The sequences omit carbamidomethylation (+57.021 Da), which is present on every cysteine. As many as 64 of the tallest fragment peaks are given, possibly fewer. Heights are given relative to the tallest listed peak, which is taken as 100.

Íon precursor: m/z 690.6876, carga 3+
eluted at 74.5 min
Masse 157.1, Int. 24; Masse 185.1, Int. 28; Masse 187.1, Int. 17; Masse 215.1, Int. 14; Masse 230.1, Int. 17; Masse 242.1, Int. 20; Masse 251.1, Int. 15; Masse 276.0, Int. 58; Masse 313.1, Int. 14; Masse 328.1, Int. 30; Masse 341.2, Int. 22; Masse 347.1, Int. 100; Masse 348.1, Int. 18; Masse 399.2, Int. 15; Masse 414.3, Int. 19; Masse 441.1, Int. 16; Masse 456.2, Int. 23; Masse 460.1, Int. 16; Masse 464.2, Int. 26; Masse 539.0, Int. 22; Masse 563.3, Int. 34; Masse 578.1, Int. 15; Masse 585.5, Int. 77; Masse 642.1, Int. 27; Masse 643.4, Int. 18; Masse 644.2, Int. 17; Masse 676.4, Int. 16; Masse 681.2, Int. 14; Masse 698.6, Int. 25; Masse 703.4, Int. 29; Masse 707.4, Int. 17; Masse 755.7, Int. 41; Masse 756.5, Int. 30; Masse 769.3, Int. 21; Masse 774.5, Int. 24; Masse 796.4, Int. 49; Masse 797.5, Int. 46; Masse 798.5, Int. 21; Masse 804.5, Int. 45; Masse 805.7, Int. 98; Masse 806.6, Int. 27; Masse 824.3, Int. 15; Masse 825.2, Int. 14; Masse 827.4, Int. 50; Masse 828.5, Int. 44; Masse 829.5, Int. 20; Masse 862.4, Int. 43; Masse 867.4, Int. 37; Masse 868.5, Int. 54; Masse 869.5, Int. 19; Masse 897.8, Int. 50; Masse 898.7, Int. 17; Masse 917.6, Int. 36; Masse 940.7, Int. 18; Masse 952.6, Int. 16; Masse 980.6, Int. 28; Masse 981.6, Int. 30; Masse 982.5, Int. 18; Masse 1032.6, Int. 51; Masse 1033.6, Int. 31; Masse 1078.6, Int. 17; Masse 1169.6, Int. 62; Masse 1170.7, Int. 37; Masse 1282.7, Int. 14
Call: not identified
Measured neutral mass: 2069.041 Da

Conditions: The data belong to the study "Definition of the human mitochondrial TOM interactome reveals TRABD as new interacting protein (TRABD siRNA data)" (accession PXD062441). The sample was obtained from Homo sapiens. Recorded for this sample: strain: HEK293 Flp-In T-REx; material: whole cell lysate; medium: SILAC DMEM high glucose with 10% dialyzed FBS; time: 72 h after siRNA transfection; silac mix: TRABD siRNA versus non-targeting siRNA. Proteolysis: trypsin. Recorded with HCD fragmentation (instrument: Orbitrap Ascend). The fragment scans are low resolution (about ±0.5 m/z).